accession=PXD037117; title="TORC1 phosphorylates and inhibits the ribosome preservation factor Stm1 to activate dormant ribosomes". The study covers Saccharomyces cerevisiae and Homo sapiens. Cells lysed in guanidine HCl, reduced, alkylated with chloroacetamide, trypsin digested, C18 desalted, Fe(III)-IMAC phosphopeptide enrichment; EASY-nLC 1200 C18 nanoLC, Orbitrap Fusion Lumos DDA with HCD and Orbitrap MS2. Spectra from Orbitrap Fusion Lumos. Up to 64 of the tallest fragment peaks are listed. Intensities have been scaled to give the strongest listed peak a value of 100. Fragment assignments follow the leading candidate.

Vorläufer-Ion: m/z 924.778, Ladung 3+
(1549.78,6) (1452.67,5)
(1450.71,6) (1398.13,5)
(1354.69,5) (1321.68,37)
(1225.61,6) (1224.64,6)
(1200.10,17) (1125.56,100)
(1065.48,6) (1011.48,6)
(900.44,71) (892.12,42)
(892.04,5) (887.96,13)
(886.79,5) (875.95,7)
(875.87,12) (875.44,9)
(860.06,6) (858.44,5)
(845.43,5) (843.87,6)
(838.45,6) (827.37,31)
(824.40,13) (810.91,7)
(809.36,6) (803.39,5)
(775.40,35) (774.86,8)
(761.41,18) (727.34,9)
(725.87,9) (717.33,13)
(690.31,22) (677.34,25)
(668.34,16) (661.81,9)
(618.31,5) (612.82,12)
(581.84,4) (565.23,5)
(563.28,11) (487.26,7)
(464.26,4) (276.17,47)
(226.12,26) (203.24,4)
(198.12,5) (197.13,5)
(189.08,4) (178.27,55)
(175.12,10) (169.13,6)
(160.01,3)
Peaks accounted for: 169.13 int. PV-CO, 175.12 y1, 197.13 int. PV, 198.12 int. PQ-CO, 226.12 int. PQ, 276.17 y2, 563.28 y10 2+, 612.82 y11 2+, 661.81 b10 2+, 677.34 b11-H3PO4 2+, 690.31 y6, 717.33 b11-H2O 2+, 725.87 y13 2+, 774.86 b12 2+, 775.40 b13-H3PO4 2+, 803.39 y7, 824.40 b13 2+, 838.45 b7-H3PO4, 845.43 y15-H2O 2+, 887.96 b15-H3PO4 2+, 892.12 precursor-H3PO4 3+, 900.44 y8, 1011.48 y9-NH3, 1065.48 b8, 1125.56 y10, 1200.10 b21-H3PO4 2+, 1224.64 y11, 1321.68 y12, 1450.71 y13, 1549.78 b13-H3PO4
Likeliest peptide: RRVS(ph)EVEEEKEPVPQPLPSDDTR, 99%
Chemical formula: C113H187N34O45P
Monoisotopic mass: 2771.3127 Da
Share of listed intensity explained: 69%
Bonds covered: 10 of 22
Measured neutral mass: 2771.312 Da